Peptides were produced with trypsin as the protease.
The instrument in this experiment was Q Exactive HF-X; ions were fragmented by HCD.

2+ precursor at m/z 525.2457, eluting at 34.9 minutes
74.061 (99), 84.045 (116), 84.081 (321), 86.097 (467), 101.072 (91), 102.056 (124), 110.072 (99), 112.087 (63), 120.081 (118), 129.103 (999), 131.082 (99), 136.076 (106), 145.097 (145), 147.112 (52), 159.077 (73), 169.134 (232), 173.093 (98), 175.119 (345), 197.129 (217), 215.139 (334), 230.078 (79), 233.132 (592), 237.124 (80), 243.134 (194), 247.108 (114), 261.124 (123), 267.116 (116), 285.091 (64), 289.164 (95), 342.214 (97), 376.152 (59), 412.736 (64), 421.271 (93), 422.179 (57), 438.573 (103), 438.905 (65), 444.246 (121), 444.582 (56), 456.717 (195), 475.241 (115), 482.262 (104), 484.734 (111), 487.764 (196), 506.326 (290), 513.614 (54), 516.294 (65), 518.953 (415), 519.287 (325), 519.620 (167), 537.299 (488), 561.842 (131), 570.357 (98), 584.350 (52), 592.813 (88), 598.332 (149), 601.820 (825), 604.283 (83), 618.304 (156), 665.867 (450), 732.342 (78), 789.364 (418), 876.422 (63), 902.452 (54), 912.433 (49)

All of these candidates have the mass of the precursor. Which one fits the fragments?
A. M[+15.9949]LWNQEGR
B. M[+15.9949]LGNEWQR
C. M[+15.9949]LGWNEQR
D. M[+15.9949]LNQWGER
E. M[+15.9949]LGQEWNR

It is E, M[+15.9949]LGQEWNR.

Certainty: 99%
Fragment annotation:
175.119  y1
289.164  y2
475.241  y3
604.283  y4
732.342  y5
789.364  y6
902.452  y7
261.124  b2
197.129  b2-CH4SO
233.132  a2
84.045  immonium E-H2O
86.097  immonium L/I
101.072  immonium Q
102.056  immonium E
112.087  immonium R-NH3